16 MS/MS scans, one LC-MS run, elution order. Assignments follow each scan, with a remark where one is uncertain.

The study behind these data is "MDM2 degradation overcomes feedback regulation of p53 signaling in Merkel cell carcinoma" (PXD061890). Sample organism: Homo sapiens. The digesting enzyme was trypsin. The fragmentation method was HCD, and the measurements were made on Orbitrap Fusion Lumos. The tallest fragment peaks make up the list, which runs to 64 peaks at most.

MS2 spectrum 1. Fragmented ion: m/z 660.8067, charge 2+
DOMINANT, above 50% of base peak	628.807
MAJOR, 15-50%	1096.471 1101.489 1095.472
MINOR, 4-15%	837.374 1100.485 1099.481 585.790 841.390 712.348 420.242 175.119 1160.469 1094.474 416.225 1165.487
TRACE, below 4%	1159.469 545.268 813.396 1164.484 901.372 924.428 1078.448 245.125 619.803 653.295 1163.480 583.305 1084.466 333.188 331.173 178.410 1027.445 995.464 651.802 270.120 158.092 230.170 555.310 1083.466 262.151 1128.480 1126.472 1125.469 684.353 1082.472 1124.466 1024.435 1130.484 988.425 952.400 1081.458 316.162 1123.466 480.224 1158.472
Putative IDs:
1. (tmtpro)-DYEEM(ox)ASR - probable
Annotation: 175.119 y1+, 262.151 y2+, 333.188 y3+, 480.224 y4+, 901.372 y7+, 420.242 b1+, 583.305 b2+, 712.348 b3+, 841.390 b4+, 988.425 b5+, 158.092 y1-NH3+, 245.125 y2-NH3+, 316.162 y3-NH3+, 416.225 y4-CH4SO+, 545.268 y5-CH4SO+, 837.374 y7-CH4SO+, 924.428 b5-CH4SO+, 995.464 b6-CH4SO+, 1128.480 b7-H2O+, 555.310 a2+, 684.353 a3+, 813.396 a4+, 628.807 precursor-CH4SO++, 651.802 precursor-H2O++

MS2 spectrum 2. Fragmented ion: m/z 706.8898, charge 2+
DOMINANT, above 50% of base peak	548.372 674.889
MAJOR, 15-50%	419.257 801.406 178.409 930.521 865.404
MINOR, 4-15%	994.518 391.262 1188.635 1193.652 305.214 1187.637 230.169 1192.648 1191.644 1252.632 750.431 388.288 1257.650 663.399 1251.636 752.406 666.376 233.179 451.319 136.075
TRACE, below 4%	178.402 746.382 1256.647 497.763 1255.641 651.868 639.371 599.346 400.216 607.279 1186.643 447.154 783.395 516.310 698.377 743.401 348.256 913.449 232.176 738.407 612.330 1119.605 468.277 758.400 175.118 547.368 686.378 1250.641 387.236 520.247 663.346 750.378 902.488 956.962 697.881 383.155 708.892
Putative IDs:
1. (tmtpro)-NPM(ox)SDPK(tmtpro) - secure
Annotation: 451.319 y1+, 548.372 y2+, 663.399 y3+, 750.431 y4+, 994.518 y6+, 497.763 y6++, 419.257 b1+, 516.310 b2+, 663.346 b3+, 750.378 b4+, 865.404 b5+, 930.521 y6-CH4SO+, 599.346 b3-CH4SO+, 686.378 b4-CH4SO+, 801.406 b5-CH4SO+, 391.262 a1+, 674.889 precursor-CH4SO++, 697.881 precursor-H2O++, 698.377 precursor-NH3++, 447.154 PM(ox)SD internal, 305.214 whole tag

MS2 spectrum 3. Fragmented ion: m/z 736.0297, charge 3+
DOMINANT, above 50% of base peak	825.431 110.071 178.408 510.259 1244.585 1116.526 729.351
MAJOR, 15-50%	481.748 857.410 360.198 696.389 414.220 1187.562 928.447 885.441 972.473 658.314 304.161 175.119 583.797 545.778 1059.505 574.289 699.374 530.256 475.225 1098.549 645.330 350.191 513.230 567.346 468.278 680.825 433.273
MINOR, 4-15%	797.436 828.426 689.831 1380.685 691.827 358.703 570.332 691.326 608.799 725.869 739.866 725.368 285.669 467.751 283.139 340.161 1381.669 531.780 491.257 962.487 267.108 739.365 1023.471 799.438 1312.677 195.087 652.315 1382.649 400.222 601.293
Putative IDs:
1. (tmtpro)-YVEEHGAGSSGVAGAPEER - secure
Annotation: 175.119 y1+, 304.161 y2+, 530.256 y4+, 601.293 y5+, 658.314 y6+, 729.351 y7+, 828.426 y8+, 885.441 y9+, 972.473 y10+, 1059.505 y11+, 1116.526 y12+, 1187.562 y13+, 1244.585 y14+, 691.326 y15++, 468.278 b1+, 567.346 b2+, 696.389 b3+, 825.431 b4+, 962.487 b5+, 481.748 b5++, 510.259 b6++, 545.778 b7++, 574.289 b8++, 689.831 b11++, 739.365 b12++, 513.230 y4-NH3+, 608.799 b9-H2O++, 652.315 b10-H2O++, 680.825 b11-H2O++, 797.436 a4+, 195.087 HG internal, 267.108 EH internal, 110.071 immonium H, 691.827 y15++ 13C, 739.866 b12++ 13C

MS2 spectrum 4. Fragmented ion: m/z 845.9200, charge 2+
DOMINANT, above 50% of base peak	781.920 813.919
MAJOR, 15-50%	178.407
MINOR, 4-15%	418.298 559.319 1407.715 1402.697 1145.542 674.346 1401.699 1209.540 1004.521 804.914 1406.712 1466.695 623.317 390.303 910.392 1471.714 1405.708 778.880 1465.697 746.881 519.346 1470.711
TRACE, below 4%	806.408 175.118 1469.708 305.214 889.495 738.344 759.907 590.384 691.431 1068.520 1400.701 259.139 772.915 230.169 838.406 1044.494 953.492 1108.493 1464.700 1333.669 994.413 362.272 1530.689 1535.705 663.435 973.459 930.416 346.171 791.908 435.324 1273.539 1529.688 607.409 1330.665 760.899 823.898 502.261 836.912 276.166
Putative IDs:
1. (tmtpro)-ITATM(ox)DDM(ox)LSTR - probable
Annotation: 175.118 y1+, 276.166 y2+, 623.317 y5+, 738.344 y6+, 1273.539 y11+, 418.298 b1+, 519.346 b2+, 590.384 b3+, 691.431 b4+, 953.492 b6+, 1068.520 b7+, 259.139 y2-NH3+, 346.171 y3-NH3+, 559.319 y5-CH4SO+, 674.346 y6-CH4SO+, 1108.493 y10-CH4SO+, 1209.540 y11-CH4SO+, 889.495 b6-CH4SO+, 1004.521 b7-CH4SO+, 390.303 a1+, 663.435 a4+, 813.919 precursor-CH4SO++, 836.912 precursor-H2O++, 305.214 whole tag

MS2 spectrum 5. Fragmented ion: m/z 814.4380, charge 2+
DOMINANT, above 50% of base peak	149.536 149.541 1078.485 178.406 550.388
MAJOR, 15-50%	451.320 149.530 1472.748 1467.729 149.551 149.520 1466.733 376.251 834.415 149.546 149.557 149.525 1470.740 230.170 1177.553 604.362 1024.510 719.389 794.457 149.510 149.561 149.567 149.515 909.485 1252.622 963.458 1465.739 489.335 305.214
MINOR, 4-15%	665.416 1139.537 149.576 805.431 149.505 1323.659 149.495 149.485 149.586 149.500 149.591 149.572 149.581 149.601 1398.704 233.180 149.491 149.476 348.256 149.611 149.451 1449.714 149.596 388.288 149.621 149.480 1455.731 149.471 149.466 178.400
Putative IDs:
1. (tmtpro)-ALDDDEDVK(tmtpro) - secure
Annotation: 451.320 y1+, 550.388 y2+, 665.416 y3+, 794.457 y4+, 909.485 y5+, 1024.510 y6+, 1139.537 y7+, 1252.622 y8+, 376.251 b1+, 489.335 b2+, 604.362 b3+, 719.389 b4+, 834.415 b5+, 963.458 b6+, 1078.485 b7+, 1177.553 b8+, 348.256 a1+, 805.431 precursor-H2O++, 305.214 whole tag

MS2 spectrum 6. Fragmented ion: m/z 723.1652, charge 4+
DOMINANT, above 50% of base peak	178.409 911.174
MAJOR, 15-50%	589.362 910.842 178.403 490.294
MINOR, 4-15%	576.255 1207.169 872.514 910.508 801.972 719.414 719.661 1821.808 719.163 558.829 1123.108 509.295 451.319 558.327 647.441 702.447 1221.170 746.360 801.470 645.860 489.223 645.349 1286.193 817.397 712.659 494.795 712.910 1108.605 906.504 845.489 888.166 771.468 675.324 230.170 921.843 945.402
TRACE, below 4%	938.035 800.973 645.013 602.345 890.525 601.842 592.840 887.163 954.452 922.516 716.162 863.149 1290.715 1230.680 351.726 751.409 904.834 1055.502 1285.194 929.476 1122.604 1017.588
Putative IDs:
1. (tmtpro)-RPTSNGVVSSPNSTSRPTLPVK(tmtpro) - uncertain
Annotation: 451.319 y1+, 647.441 y3+, 800.973 y12++, 558.327 b8++, 601.842 b9++, 592.840 b9-H2O++, 558.829 b8++ 13C, 602.345 b9++ 13C, 801.470 y12++ 13C, 801.972 y12++ 13C2

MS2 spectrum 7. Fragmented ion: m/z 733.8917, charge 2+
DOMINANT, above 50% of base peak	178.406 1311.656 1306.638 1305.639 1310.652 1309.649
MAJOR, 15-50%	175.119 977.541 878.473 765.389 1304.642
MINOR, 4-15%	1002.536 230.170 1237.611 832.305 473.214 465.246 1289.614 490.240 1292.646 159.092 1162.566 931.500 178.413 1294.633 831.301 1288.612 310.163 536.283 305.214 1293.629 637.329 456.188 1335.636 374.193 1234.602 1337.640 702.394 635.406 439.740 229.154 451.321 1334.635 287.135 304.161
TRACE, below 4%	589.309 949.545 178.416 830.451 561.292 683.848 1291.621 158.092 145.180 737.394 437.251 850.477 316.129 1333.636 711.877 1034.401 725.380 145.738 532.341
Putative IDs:
1. (tmtpro)-C(cam)ATQLVWER - secure
Annotation: 175.119 y1+, 304.161 y2+, 490.240 y3+, 589.309 y4+, 702.394 y5+, 830.451 y6+, 931.500 y7+, 1002.536 y8+, 465.246 b1+, 536.283 b2+, 637.329 b3+, 765.389 b4+, 878.473 b5+, 977.541 b6+, 158.092 y1-NH3+, 287.135 y2-NH3+, 473.214 y3-NH3+, 437.251 a1+, 737.394 a4+, 850.477 a5+, 949.545 a6+, 725.380 precursor-NH3++, 159.092 immonium W, 305.214 whole tag

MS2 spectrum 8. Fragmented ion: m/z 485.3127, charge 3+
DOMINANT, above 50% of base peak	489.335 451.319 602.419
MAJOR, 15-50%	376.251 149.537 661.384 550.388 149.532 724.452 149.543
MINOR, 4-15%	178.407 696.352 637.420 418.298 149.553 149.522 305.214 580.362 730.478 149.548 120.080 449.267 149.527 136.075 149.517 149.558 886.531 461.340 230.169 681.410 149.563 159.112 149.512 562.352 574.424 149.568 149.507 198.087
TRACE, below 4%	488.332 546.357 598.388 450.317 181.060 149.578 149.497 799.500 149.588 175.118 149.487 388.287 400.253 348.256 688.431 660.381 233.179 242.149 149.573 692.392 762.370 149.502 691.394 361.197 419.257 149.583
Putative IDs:
1. (tmtpro)-ALLQSSVK(tmtpro) - secure
Annotation: 451.319 y1+, 550.388 y2+, 637.420 y3+, 724.452 y4+, 376.251 b1+, 489.335 b2+, 602.419 b3+, 730.478 b4+, 799.500 b5-H2O+, 886.531 b6-H2O+, 348.256 a1+, 461.340 a2+, 574.424 a3+, 242.149 LQ internal, 305.214 whole tag

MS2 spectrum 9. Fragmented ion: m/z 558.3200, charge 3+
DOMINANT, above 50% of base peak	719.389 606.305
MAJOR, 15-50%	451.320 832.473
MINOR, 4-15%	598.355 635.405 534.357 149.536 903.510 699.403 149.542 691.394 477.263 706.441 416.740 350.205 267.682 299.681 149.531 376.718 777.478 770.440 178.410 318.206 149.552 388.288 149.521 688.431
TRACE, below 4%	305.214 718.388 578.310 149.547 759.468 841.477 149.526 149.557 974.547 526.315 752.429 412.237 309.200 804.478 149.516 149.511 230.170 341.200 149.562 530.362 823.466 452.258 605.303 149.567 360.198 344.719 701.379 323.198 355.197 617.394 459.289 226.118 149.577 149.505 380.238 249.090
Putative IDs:
1. (tmtpro)-GDEILAATM(ox)K(tmtpro) - secure
Annotation: 451.320 y1+, 598.355 y2+, 299.681 y2++, 699.403 y3+, 350.205 y3++, 770.440 y4+, 841.477 y5+, 477.263 b2+, 606.305 b3+, 719.389 b4+, 832.473 b5+, 903.510 b6+, 974.547 b7+, 534.357 y2-CH4SO+, 267.682 y2-CH4SO++, 635.405 y3-CH4SO+, 318.206 y3-CH4SO++, 341.200 y3-H2O++, 706.441 y4-CH4SO+, 752.429 y4-H2O+, 376.718 y4-H2O++, 777.478 y5-CH4SO+, 823.466 y5-H2O+, 412.237 y5-H2O++, 701.379 b4-H2O+, 578.310 a3+, 691.394 a4+, 804.478 a5+, 249.090 TM(ox) internal, 305.214 whole tag

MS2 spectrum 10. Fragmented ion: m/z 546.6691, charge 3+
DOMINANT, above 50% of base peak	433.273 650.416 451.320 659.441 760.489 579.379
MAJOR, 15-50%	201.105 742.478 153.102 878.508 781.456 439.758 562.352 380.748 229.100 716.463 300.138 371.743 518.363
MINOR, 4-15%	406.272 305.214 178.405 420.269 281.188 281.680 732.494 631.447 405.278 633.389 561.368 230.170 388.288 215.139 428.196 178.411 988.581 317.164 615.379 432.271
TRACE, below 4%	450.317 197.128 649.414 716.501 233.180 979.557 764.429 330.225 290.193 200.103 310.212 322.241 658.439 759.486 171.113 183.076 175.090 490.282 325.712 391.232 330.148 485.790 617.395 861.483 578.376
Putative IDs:
1. (tmtpro)-QILTPMAQK(tmtpro) - secure
Annotation: 451.320 y1+, 579.379 y2+, 290.193 y2++, 650.416 y3+, 325.712 y3++, 781.456 y4+, 391.232 y4++, 878.508 y5+, 439.758 y5++, 979.557 y6+, 490.282 y6++, 433.273 b1+, 659.441 b3+, 760.489 b4+, 988.581 b6+, 561.368 y2-H2O+, 562.352 y2-NH3+, 281.680 y2-NH3++, 633.389 y3-NH3+, 764.429 y4-NH3+, 861.483 y5-NH3+, 742.478 b4-H2O+, 405.278 a1+, 518.363 a2+, 631.447 a3+, 732.494 a4+, 197.128 LT-H2O internal, 200.103 AQ internal, 201.105 PM-CO internal, 215.139 LT internal, 229.100 PM internal, 300.138 PMA internal, 330.148 TPM internal, 428.196 PMAQ internal, 305.214 whole tag

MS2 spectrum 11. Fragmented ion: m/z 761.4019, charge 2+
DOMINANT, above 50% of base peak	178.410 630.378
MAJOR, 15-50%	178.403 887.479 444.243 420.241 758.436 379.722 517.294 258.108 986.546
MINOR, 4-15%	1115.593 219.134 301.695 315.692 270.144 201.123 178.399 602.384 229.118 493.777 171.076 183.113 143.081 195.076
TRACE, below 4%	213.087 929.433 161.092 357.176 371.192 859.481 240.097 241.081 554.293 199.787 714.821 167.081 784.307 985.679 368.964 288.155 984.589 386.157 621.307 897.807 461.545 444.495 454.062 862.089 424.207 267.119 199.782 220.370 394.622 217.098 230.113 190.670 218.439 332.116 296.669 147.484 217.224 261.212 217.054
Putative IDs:
1. (tmtpro)-DPIQEVETSTV - secure
Annotation: 219.134 y2+, 420.241 b1+, 517.294 b2+, 630.378 b3+, 758.436 b4+, 887.479 b5+, 986.546 b6+, 1115.593 b7+, 201.123 y2-H2O+, 288.155 y3-H2O+, 602.384 a3+, 859.481 a5+, 357.176 QEV internal, 371.192 IQE internal

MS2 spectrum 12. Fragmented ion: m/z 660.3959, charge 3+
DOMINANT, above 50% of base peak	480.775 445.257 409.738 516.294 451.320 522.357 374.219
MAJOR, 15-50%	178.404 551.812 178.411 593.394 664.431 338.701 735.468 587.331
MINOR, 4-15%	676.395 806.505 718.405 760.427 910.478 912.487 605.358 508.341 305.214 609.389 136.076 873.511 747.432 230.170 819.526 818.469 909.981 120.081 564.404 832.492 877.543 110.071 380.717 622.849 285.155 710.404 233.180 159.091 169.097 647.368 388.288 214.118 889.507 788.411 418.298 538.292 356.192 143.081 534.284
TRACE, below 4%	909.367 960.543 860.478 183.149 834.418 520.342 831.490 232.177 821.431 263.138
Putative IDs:
1. (tmtpro)-NIGNGIISSPLTGK(tmtpro) - probable
Annotation: 451.320 y1+, 508.341 y2+, 609.389 y3+, 819.526 y5+, 760.427 b5+, 873.511 b6+, 305.214 whole tag

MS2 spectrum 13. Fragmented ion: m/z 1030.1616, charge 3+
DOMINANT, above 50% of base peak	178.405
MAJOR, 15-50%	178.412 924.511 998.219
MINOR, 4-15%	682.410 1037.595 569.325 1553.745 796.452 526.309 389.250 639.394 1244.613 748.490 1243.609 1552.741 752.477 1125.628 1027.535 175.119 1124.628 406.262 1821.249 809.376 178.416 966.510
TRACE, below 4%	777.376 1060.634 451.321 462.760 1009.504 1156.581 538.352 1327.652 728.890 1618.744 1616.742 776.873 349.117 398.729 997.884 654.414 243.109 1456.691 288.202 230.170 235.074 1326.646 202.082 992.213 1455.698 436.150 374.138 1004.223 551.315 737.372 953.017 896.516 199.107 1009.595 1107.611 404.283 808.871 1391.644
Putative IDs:
1. (tmtpro)-TYINQLSM(ox)NSPEM(ox)SEC(cam)DILHTLR - secure
Annotation: 175.119 y1+, 288.202 y2+, 389.250 y3+, 526.309 y4+, 639.394 y5+, 752.477 y6+, 1027.535 y8+, 1156.581 y9+, 1243.609 y10+, 1616.742 y13+, 808.871 y13++, 406.262 b1+, 569.325 b2+, 682.410 b3+, 796.452 b4+, 924.511 b5+, 1037.595 b6+, 1124.628 b7+, 1326.646 y11-CH4SO+, 1552.741 y13-CH4SO+, 776.873 y13-CH4SO++, 551.315 b2-H2O+, 1455.698 b10-NH3+, 654.414 a3+, 896.516 a5+, 1009.595 a6+, 349.117 SM(ox)N internal, 374.138 PEM(ox) internal, 436.150 SM(ox)NS internal, 777.376 y13-CH4SO++ 13C, 1125.628 b7+ 13C, 1244.613 y10+ 13C, 1327.652 y11-CH4SO+ 13C, 1456.691 b10-NH3+ 13C, 1553.745 y13-CH4SO+ 13C

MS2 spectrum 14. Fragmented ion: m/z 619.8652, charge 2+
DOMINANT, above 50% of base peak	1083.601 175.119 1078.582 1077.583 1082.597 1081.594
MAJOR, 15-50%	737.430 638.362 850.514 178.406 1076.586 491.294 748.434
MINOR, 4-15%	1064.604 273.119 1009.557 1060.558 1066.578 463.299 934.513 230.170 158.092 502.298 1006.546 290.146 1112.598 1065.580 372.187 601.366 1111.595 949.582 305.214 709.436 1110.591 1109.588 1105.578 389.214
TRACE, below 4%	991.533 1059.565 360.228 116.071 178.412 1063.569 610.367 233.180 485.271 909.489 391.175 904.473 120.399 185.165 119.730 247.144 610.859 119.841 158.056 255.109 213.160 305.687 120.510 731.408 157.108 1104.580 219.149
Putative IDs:
1. (tmtpro)-WFVLVDR - secure
Annotation: 175.119 y1+, 290.146 y2+, 389.214 y3+, 502.298 y4+, 601.366 y5+, 748.434 y6+, 491.294 b1+, 638.362 b2+, 737.430 b3+, 850.514 b4+, 949.582 b5+, 1064.604 b6+, 157.108 y1-H2O+, 158.092 y1-NH3+, 273.119 y2-NH3+, 372.187 y3-NH3+, 485.271 y4-NH3+, 731.408 y6-NH3+, 463.299 a1+, 610.367 a2+, 709.436 a3+, 610.859 precursor-H2O++, 360.228 FVL internal, 305.214 whole tag

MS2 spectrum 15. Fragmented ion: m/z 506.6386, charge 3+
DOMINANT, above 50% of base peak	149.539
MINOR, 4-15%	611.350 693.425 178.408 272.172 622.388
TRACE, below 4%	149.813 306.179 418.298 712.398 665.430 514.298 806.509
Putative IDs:
1. (tmtpro)-LFGALTPLEPR - secure
Annotation: 272.172 y2+, 514.298 y4+, 611.350 y5+, 306.179 y5++, 712.398 y6+, 418.298 b1+, 622.388 b3+, 693.425 b4+, 806.509 b5+, 665.430 a4+

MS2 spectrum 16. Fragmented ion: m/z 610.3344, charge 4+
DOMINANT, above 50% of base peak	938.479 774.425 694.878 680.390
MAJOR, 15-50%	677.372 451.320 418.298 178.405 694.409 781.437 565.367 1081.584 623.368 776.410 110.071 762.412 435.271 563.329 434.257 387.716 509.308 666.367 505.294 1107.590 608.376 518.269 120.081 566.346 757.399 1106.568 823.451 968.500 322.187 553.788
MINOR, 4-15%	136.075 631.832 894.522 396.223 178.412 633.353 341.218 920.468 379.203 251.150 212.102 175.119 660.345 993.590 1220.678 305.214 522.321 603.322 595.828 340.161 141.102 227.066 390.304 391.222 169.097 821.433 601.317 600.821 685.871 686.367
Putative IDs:
1. (tmtpro)-EAQTSFLHLGYLPNQLFR - secure
Annotation: 175.119 y1+, 322.187 y2+, 435.271 y3+, 563.329 y4+, 677.372 y5+, 774.425 y6+, 387.716 y6++, 1107.590 y9+, 1220.678 y10+, 434.257 b1+, 505.294 b2+, 633.353 b3+, 821.433 b5+, 968.500 b6+, 1081.584 b7+, 666.367 b9++, 694.878 b10++, 776.410 b11++, 660.345 y5-NH3+, 757.399 y6-NH3+, 379.203 y6-NH3++, 600.821 b8-H2O++, 601.317 b8-NH3++, 685.871 b10-H2O++, 686.367 b10-NH3++, 212.102 PN internal, 251.150 LH internal, 340.161 PNQ internal, 110.071 immonium H, 120.081 immonium F, 136.075 immonium Y, 305.214 whole tag